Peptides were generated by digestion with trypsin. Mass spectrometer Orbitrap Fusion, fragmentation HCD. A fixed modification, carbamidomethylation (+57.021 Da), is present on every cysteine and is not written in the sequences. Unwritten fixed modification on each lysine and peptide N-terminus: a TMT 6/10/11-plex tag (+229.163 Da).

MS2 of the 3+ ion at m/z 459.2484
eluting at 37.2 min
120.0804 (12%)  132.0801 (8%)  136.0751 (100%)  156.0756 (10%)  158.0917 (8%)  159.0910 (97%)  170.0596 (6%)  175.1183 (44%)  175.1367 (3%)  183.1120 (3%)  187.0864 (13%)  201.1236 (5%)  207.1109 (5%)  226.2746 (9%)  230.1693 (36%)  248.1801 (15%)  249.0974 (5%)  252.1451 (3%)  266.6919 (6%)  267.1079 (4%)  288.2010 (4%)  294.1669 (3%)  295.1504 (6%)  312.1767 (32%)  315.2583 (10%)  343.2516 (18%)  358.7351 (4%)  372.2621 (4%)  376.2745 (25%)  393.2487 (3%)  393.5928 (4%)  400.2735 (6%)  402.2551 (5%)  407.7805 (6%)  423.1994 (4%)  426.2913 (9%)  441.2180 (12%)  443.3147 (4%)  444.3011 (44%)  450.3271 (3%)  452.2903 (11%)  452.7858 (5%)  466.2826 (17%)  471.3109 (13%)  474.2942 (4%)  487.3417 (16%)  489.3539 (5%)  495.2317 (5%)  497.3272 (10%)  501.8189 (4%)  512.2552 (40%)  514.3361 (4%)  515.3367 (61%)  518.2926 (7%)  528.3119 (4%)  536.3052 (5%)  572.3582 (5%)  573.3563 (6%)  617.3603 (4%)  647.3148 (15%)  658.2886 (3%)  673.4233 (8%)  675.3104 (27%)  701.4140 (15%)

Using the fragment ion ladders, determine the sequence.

The neutral mass of the precursor (m/z 459.2484, 3+) is 1374.723 Da.

y ions, from the C-terminus, starting at water plus a proton (19.018):
y1 175.1183: +156.1005 = R
y2 312.1767: +137.0584 = H
y3 441.2180: +129.0413 = E
y4 512.2552: +71.0372 = A
Interval from the last y ion to the full peptide (MH+): 863.48 = a gap that this step does not resolve

For the b series, read from the N-terminus and start from a proton (1.007):
b1 343.2516: +342.2443 = L/I with the terminal +229.16
b2 444.3011: +101.0495 = T
b3 515.3367: +71.0356 = A
b4 701.4140: +186.0773 = W

Joining the ladders at b 701.4140 and y 512.2552: 163.07 = Y

The matched peptide is ITAWYAEHR, calculated mass 1374.725 Da. Note that the steps do not separate L from I.

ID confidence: confident, 99%
Interpreted peaks: {"136.0751": "imm Y", "158.0917": "y1-NH3", "159.0910": "imm W", "175.1183": "y1", "230.1693": "cleaved tag", "249.0974": "internal EH-H2O", "267.1079": "internal EH", "294.1669": "y2-H2O", "295.1504": "y2-NH3", "312.1767": "y2", "315.2583": "a1", "343.2516": "b1", "426.2913": "b2-H2O", "441.2180": "y3", "444.3011": "b2", "487.3417": "a3", "495.2317": "y4-NH3", "497.3272": "b3-H2O", "512.2552": "y4", "515.3367": "b3", "658.2886": "y5-NH3", "673.4233": "a4", "701.4140": "b4"}